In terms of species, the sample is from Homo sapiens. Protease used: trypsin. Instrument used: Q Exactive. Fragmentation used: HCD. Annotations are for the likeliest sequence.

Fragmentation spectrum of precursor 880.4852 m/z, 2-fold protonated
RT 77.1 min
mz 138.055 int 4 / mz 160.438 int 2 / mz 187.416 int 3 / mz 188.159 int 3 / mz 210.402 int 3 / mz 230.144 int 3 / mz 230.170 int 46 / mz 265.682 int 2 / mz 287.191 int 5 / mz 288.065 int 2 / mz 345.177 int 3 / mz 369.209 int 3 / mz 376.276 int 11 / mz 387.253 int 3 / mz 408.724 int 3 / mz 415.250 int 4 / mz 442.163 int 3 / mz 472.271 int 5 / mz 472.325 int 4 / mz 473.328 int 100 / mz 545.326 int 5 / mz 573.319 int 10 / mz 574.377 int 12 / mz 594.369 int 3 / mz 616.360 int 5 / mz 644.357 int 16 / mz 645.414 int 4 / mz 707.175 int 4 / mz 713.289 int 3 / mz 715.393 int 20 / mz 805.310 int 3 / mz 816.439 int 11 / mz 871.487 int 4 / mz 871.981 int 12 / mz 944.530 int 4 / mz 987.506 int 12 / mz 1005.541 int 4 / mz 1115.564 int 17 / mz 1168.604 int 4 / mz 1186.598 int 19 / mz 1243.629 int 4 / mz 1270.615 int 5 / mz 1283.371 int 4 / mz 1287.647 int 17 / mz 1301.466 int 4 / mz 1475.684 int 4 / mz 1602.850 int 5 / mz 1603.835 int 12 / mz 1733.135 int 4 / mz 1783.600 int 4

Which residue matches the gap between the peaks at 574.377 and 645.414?
gap=71.037; residue=alanine (A); residue mass=71.037

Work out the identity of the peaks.
* 473.33 = y2
* 230.17 = intact tag
* 715.39 = b6
* 1186.60 = b11
* 1115.56 = b10
* 1287.65 = b12
* 644.36 = b5
* 871.98 = p-NH3^2+
* 987.51 = b9
* 574.38 = y3
* 816.44 = b7
* 376.28 = y1
* 573.32 = b4
* 616.36 = a5
* 545.33 = a4
* 287.19 = b1
* 472.27 = b3
* 1270.62 = b12-NH3
* 415.25 = b2
* 871.49 = p-H2O^2+
* 944.53 = y7
* 645.41 = y4
* 387.25 = a2
* 345.18 = internal TAAT

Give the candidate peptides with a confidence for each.
(+229.16)-GQGTAATGNQATPK(+229.16) - 0.99